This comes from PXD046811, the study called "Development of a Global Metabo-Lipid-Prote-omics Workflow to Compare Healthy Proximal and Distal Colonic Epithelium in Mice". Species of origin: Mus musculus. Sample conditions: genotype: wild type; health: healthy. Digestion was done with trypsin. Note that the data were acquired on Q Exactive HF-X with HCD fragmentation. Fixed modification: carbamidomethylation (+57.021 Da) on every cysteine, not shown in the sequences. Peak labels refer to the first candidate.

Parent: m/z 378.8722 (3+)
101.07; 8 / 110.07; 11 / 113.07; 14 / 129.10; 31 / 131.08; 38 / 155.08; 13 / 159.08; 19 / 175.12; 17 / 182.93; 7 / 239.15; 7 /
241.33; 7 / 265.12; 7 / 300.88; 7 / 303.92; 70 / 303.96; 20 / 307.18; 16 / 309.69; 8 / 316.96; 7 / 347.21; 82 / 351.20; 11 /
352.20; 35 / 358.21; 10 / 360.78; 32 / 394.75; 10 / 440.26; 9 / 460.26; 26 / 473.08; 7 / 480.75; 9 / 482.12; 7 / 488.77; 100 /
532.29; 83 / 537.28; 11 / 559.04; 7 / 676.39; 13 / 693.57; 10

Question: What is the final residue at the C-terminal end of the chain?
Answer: R, that is, arginine.

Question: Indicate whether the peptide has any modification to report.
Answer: Negative.

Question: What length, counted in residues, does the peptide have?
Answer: A total of 11 residues.

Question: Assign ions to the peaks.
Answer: 131.08: a2 | 155.08: internal GP | 159.08: b2 | 175.12: y1 | 307.18: y8(3+) | 347.21: y6(2+) | 440.26: y4 | 460.26: y8(2+) | 480.75: b10(2+) | 488.77: y9(2+) | 532.29: y10(2+) | 676.39: y6-NH3

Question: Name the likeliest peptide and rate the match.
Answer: ASGPEPRPPAR
Match probability: 0.99